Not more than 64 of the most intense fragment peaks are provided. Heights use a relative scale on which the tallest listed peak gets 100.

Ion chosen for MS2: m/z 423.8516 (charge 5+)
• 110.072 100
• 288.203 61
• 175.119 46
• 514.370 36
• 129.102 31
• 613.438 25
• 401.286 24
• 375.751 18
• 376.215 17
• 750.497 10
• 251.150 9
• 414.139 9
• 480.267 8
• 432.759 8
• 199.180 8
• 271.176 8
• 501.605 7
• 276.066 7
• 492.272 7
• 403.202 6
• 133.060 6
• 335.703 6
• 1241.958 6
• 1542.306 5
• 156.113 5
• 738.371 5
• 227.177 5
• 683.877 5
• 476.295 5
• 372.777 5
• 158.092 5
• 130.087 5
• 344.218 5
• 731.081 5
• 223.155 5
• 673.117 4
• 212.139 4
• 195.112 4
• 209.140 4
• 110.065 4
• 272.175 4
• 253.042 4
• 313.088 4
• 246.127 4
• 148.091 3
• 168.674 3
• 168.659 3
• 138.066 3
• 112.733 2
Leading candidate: M(+15.99)KKPLHLLDC(+57.02)IHVLLIR
How sure: 98%
Close rivals: -
Formula: C96H167N27O22S2
Monoisotopic mass: 2114.2220 Da
Precursor error: -0.2 ppm
Bond coverage: 9 of 16
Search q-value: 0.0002
Protein: Nuclear pore complex protein Nup155 (NUP155, O75694)
Taxon: Homo sapiens
Residues whose order the peaks leave open: M1-P4, L5-H6, L8-I11
Marked peaks: imm. H (110.072); y1-NH3 (158.092); y1 (175.119); internal LL-CO (199.180); b2-CH4SO (212.139); internal LL (227.177); b4²⁺ (251.150); y2-NH3 (271.176); internal DC(+57.02) (276.066); y2 (288.203); y6²⁺ (375.751); b6²⁺ (376.215); y3 (401.286); b7²⁺ (432.759); internal KPLH (476.295); b12³⁺ (501.605); y4 (514.370); y5 (613.438); y6 (750.497)

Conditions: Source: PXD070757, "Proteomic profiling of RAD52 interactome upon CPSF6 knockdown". The sample was sourced from Homo sapiens. Recorded for this sample: strain: HEK293T; material: cells; genotype: control shRNA; extract: anti-FLAG immunoprecipitation. The proteins underwent trypsin digestion. The spectra come from Q Exactive, and fragmentation was by HCD.